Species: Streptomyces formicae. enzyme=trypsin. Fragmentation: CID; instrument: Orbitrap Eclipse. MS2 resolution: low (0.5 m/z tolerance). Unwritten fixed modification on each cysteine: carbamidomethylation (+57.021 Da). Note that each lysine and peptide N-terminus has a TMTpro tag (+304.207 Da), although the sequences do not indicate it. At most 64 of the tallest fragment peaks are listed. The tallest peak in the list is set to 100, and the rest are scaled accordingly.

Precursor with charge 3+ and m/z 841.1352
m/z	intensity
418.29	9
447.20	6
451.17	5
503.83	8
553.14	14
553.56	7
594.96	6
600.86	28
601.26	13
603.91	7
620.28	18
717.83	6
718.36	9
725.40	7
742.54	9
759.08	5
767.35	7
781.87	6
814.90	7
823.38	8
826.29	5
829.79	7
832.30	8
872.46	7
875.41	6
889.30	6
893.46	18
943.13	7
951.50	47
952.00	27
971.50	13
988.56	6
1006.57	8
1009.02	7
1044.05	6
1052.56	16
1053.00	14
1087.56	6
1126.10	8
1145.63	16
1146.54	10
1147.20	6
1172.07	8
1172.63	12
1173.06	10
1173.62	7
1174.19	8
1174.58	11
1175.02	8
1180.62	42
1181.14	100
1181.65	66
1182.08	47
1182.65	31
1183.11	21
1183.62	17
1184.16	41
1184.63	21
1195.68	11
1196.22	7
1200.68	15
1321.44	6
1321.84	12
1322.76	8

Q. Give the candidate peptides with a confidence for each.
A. LSDGSELVTDLVVFSAGVRPR [0.99]

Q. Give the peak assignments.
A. 742.54 [y7]; 889.30 [y8]; 1200.68 [y11]; 600.86 [y11(2+)]; 814.90 [y15(2+)]; 951.50 [y18(2+)]; 1009.02 [y19(2+)]; 1052.56 [y20(2+)]; 418.29 [b1]; 620.28 [b3]; 893.46 [b6]; 1006.57 [b7]; 503.83 [b7(2+)]; 1321.84 [b10]; 718.36 [b11(2+)]; 767.35 [b12(2+)]; 1174.58 [b20(2+)]; 725.40 [y7-17]; 872.46 [y8-17]; 971.50 [y9-17]; 875.41 [b6-18]; 1322.76 [b10 iso1]

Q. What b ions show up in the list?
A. b1, b3, b6, b7, b10, b11, b12 and b20.

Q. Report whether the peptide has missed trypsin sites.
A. No.

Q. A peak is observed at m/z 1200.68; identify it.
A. Ion: y11. m/z: 1200.68. Corresponds to the last 11 residues (LVVFSAGVRPR), charge 1+.